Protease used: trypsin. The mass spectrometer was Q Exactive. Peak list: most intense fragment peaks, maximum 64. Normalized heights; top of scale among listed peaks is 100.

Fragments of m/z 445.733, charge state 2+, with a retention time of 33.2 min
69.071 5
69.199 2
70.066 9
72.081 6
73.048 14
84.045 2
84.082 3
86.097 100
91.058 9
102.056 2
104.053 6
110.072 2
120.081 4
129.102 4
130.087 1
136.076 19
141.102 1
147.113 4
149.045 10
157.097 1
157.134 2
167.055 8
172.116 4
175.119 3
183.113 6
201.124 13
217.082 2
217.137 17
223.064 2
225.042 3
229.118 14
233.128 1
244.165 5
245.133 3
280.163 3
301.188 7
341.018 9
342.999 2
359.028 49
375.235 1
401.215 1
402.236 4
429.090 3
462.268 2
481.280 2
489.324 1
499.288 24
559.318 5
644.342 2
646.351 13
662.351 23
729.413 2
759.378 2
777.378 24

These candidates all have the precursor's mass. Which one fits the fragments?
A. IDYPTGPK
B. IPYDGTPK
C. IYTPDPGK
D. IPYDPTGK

A. Matched b and y fragment ions: 8 for A, 4 for B, 3 for C and 3 for D.

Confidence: firm, 99%
Fragment assignments:
70.066 → immonium P
84.082 → immonium K-NH3
86.097 → immonium L/I
129.102 → y1-H2O
130.087 → y1-NH3
136.076 → immonium Y
147.113 → y1
201.124 → a2
229.118 → b2
244.165 → y2
301.188 → y3
402.236 → y4
481.280 → y5-H2O
499.288 → y5
644.342 → y6-H2O
662.351 → y6
777.378 → y7